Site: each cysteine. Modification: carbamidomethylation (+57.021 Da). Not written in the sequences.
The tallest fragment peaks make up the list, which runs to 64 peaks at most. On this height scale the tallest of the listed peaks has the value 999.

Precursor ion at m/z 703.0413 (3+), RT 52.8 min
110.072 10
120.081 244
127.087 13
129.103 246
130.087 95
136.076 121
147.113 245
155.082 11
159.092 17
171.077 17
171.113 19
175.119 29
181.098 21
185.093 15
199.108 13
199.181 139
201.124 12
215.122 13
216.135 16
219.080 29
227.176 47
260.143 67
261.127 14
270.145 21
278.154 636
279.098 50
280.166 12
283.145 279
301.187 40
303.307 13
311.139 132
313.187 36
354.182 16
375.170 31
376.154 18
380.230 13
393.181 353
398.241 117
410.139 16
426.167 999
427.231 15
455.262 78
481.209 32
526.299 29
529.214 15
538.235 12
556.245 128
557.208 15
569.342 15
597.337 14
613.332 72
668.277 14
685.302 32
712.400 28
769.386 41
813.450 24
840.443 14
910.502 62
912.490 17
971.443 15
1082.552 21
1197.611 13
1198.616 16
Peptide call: ILSDPSKNGIGDPTVSAGPPGK
Confidence: 0.99
PTMs: none; Elemental formula: C91H151N25O32; Share of listed intensity explained: 27%; Source protein: Chitinase-like protein 4 (Chil4, Q91Z98); Taxon: Mus musculus; Precursor neutral mass: 2106.102 Da
Ions assigned: y1+ = 147.11, y3+ = 301.19, y4+ = 398.24, y5+ = 455.26, y6+ = 526.30, y7+ = 613.33, y8+ = 712.40, y9+ = 813.45, y10+ = 910.50, y12+ = 1082.55, b2+ = 227.18, b12+ = 1197.61, y1-H2O+ = 129.10, y1-NH3+ = 130.09, y4-H2O+ = 380.23, a2+ = 199.18, internal-PSK = 313.19, internal-PSKN = 427.23, internal-PSKNGI = 597.34, b12+ isotope = 1198.62

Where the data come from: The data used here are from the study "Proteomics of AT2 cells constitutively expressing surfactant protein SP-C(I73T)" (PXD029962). This one is from Mus musculus. Experimental condition: strain: C57BL/6J; material: isolated lung alveolar type 2 cells; genotype: Sftpc I73T knock-in with Emc3 deletion in AT2 cells (I73T/CreERT;Emc3 flox/flox). enzyme=trypsin. Setup: Q Exactive HF, HCD.